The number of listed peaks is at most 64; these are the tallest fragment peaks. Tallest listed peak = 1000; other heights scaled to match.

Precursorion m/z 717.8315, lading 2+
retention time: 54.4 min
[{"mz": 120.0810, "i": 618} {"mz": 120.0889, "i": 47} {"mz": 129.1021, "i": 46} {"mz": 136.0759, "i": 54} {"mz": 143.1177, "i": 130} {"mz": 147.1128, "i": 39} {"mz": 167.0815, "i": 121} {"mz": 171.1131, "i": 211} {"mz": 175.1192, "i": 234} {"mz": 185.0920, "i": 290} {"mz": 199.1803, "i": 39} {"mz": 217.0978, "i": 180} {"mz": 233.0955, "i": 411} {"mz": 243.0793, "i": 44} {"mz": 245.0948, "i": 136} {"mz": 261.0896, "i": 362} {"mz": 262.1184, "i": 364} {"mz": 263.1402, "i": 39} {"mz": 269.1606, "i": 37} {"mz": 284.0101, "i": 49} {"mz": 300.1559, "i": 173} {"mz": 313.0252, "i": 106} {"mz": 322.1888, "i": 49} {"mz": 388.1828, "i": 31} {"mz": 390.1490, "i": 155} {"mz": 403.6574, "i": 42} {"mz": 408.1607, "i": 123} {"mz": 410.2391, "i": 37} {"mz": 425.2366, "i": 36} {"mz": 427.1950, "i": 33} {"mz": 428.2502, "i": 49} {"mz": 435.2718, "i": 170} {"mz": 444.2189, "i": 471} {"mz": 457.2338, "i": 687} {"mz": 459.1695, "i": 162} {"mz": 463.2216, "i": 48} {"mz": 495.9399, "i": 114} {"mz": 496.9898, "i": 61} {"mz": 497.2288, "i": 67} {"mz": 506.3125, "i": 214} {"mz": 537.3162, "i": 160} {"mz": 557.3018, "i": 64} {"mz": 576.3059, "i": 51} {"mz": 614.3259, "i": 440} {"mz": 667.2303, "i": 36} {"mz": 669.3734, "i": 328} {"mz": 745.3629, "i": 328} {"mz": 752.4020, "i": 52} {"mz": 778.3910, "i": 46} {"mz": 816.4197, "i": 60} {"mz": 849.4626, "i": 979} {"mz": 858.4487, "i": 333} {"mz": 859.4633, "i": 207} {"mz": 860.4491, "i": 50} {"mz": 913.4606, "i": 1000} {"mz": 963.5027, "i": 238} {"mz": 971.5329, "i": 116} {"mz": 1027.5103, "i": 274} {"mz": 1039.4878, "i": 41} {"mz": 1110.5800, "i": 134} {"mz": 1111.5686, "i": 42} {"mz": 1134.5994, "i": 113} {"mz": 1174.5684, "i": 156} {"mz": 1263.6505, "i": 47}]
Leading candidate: EMFNPM[Oxidation]YALFR
ID confidence: 0.99
Runners-up: -
PTMs: oxidation on M6
Monoisotopic mass: 1433.6472 Da
Mass error: +0.9 ppm
Source protein: E3 ubiquitin-protein ligase HUWE1 (HUWE1, Q7Z6Z7)
Residues: 4072-4082
Precursor neutral mass: 1433.648 Da
Order not shown by the fragments: E1-M2
Peak assignments:
m/z 120.0810: Imm-F
m/z 136.0759: Imm-Y
m/z 175.1192: y1
m/z 233.0955: a2
m/z 243.0793: b2-H2O
m/z 245.0948: internal-PM[Oxidation]
m/z 261.0896: b2
m/z 262.1184: internal-FN
m/z 322.1888: y2
m/z 390.1490: b3-H2O
m/z 408.1607: b3
m/z 425.2366: y7-CH4SO++
m/z 435.2718: y3
m/z 457.2338: y7++
m/z 506.3125: y4
m/z 669.3734: y5
m/z 816.4197: y6
m/z 849.4626: y7-CH4SO
m/z 913.4606: y7
m/z 963.5027: y8-CH4SO
m/z 1027.5103: y8
m/z 1110.5800: y9-CH4SO
m/z 1174.5684: y9

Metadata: The sample derives from Homo sapiens. Digestion enzyme: trypsin. The peptide ions were fragmented by HCD.